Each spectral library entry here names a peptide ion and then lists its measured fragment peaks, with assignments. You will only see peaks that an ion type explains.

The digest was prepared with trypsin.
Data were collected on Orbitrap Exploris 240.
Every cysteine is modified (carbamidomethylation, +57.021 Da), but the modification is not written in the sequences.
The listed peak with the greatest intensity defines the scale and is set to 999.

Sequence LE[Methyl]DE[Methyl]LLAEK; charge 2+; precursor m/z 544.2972
* 129.102 ... 92 (y1-18)
* 147.113 ... 92 (y1)
* 229.155 ... 999 (a2)
* 257.150 ... 156 (b2)
* 258.145 ... 89 (y2-18)
* 259.092 ... 329 (E[Methyl]D internal)
* 276.155 ... 130 (y2)
* 347.193 ... 374 (y3)
* 372.176 ... 332 (b3)
* 402.150 ... 108 (E[Methyl]DE[Methyl] internal)
* 460.276 ... 234 (y4)
* 485.260 ... 135 (DE[Methyl]LL internal)
* 497.226 ... 62 (b4-18)
* 515.236 ... 67 (b4)
* 573.360 ... 156 (y5)
* 716.422 ... 104 (y6)
* 831.448 ... 536 (y7)
* 974.502 ... 243 (y8)
Assignment confidence: 90%

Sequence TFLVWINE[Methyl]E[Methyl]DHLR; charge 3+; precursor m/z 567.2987
* 120.081 ... 175 (Imm-F)
* 159.092 ... 345 (Imm-W)
* 175.119 ... 90 (y1)
* 185.165 ... 152 (LV-28 internal)
* 213.160 ... 46 (LV internal)
* 221.128 ... 999 (a2)
* 228.134 ... 18 (IN internal)
* 230.115 ... 21 (NE[Methyl]-28 internal)
* 233.164 ... 22 (FL-28 internal)
* 249.123 ... 397 (b2)
* 258.109 ... 18 (NE[Methyl] internal)
* 258.160 ... 79 (VW-28 internal)
* 261.160 ... 26 (FL internal)
* 272.176 ... 189 (WI-28 internal)
* 286.155 ... 103 (VW internal)
* 288.203 ... 52 (y2)
* 300.171 ... 65 (WI internal)
* 362.208 ... 110 (b3)
* 399.239 ... 53 (LVW internal)
* 408.234 ... 25 (y3-17)
* 414.212 ... 37 (WIN internal)
* 425.262 ... 262 (y3)
* 470.728 ... 23 (y7^2+)
* 527.271 ... 47 (y8^2+)
* 540.290 ... 97 (y4)
* 611.797 ... 106 (y9-17^2+)
* 620.309 ... 74 (y9^2+)
* 683.348 ... 147 (y5)
* 808.397 ... 21 (y6-18)
* 826.405 ... 180 (y6)
* 922.435 ... 23 (y7-18)
* 923.426 ... 101 (y7-17)
* 940.449 ... 529 (y7)
* 1036.510 ... 43 (y8-17)
* 1053.532 ... 345 (y8)
* 1239.614 ... 132 (y9)
Assignment confidence: 90%

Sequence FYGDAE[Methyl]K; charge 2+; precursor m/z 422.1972
* 120.081 ... 999 (Imm-F)
* 129.102 ... 95 (y1-18)
* 130.086 ... 68 (y1-17)
* 136.076 ... 569 (Imm-Y)
* 147.113 ... 114 (y1)
* 187.108 ... 26 (AE[Methyl]-28 internal)
* 215.102 ... 24 (AE[Methyl] internal)
* 221.092 ... 13 (YG internal)
* 244.093 ... 67 (GDA internal)
* 272.159 ... 105 (y2-18)
* 283.144 ... 289 (a2)
* 290.171 ... 80 (y2)
* 336.119 ... 70 (YGD internal)
* 361.208 ... 147 (y3)
* 387.151 ... 45 (GDAE[Methyl] internal)
* 407.156 ... 25 (YGDA internal)
* 476.234 ... 40 (y4)
* 515.246 ... 13 (y5-18)
* 533.257 ... 387 (y5)
* 696.320 ... 226 (y6)
Assignment confidence: 90%